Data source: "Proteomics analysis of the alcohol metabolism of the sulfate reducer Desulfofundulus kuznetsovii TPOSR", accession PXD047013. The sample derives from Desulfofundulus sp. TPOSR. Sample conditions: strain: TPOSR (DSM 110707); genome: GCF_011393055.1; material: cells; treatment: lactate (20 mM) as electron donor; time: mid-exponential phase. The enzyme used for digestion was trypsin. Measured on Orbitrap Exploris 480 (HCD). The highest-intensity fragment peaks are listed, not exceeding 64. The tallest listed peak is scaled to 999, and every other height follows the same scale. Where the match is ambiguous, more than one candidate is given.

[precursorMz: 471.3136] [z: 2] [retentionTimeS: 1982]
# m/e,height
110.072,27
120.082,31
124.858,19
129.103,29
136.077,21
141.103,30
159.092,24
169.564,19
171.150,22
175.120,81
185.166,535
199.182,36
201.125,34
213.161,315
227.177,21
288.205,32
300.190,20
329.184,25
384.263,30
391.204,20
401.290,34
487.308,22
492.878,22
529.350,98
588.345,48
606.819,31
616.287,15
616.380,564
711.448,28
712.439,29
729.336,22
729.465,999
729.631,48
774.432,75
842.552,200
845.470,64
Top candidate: VLLSQLIR
Probability correct: 99%
PTMs: none
Calculated mass: 940.6070 Da
Error: +6.0 ppm
Explained intensity: 83%
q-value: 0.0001
From protein: PAS domain S-box-containing protein (SAMN02745219_02959, A0A1M6KRZ1)
Residues: 564-571
Stretches of unproven order: none
Peak assignments: 729.465 = y6; 616.380 = y5; 185.166 = a2; 213.161 = b2; 842.552 = y7; 529.350 = y4; 175.120 = y1; 199.182 = int. LL-CO; 401.290 = y3; 201.125 = int. LS; 288.205 = y2; 384.263 = y3-NH3; 712.439 = y6-NH3; 329.184 = int. LSQ; 227.177 = int. LL